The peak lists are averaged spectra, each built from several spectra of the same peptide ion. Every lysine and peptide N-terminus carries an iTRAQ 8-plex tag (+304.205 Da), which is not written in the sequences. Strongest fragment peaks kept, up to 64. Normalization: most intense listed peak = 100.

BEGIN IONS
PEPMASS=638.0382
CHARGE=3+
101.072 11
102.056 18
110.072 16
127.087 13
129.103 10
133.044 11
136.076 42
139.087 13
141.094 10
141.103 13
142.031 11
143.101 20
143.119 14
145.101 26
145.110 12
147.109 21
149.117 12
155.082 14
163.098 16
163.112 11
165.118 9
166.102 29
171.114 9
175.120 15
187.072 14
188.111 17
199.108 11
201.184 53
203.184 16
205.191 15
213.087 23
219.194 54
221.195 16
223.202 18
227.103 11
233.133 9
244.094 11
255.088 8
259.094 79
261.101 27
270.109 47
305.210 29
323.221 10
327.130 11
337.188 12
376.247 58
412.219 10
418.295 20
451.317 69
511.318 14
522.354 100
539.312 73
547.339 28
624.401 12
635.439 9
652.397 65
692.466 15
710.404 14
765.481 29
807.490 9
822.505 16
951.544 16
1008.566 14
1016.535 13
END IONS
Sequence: AYILGEGPDGIAK
Match confidence: 99%
Mods: only the fixed ones | Chemical formula: C73[13C]14H142N20[15N]2O25 | Calculated monoisotopic mass: 1911.0927 Da | Intensity explained: 45% | Protein: Probable dimethyl sulfoxide reductase chain YnfF (ynfF, P77783) | Order not fixed by the main ion series: none
Peak labels:
  451.317 y1
  522.354 y2
  635.439 y3
  692.466 y4
  807.490 y5
  376.247 b1
  539.312 b2
  652.397 b3
  765.481 b4
  822.505 b5
  951.544 b6
  1008.566 b7
  511.318 a2
  624.401 a3
  244.094 int. GEG
  270.109 int. GPD
  327.130 int. GPDG
  102.056 imm. E
  136.076 imm. Y
  305.210 tag ion

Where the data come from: The sample under study is from Escherichia coli. Spectra were acquired by HCD fragmentation.